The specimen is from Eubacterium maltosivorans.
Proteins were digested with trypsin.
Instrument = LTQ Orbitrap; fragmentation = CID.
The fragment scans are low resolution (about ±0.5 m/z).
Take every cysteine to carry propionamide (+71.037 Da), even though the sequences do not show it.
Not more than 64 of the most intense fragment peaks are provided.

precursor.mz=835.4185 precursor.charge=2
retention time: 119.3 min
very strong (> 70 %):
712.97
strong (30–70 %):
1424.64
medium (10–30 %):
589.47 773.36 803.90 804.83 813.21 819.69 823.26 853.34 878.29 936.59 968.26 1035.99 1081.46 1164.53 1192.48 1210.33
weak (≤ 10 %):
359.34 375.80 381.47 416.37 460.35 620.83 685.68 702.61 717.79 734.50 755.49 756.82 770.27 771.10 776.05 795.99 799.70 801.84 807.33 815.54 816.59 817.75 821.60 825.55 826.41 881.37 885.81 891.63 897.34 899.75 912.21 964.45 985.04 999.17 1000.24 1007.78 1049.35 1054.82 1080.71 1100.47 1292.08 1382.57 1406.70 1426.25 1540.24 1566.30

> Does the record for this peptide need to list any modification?
None.

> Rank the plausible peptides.
MNPYDLYALETALR
Conf.: 0.99

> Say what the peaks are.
{"712.97": "y12 2+", "1424.64": "y12", "773.36": "y7", "1081.46": "b9", "936.59": "y8", "589.47": "y5", "968.26": "b8", "1210.33": "b10", "1164.53": "y10", "1192.48": "b10-H2O", "460.35": "y4", "1049.35": "y9", "1382.57": "b12", "897.34": "b7", "359.34": "y3", "1406.70": "y12-H2O", "755.49": "y7-H2O"}

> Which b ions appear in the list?
b7, b8, b9, b10 and b12.

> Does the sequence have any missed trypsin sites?
None present.

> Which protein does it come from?
Electron transfer flavoprotein small subunit (CPZ25_002235, A0A4P9C478), residues 34 to 47.

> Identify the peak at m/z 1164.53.
m/z 1164.53, ion y10, the last 10 residues (DLYALETALR), charge 1+.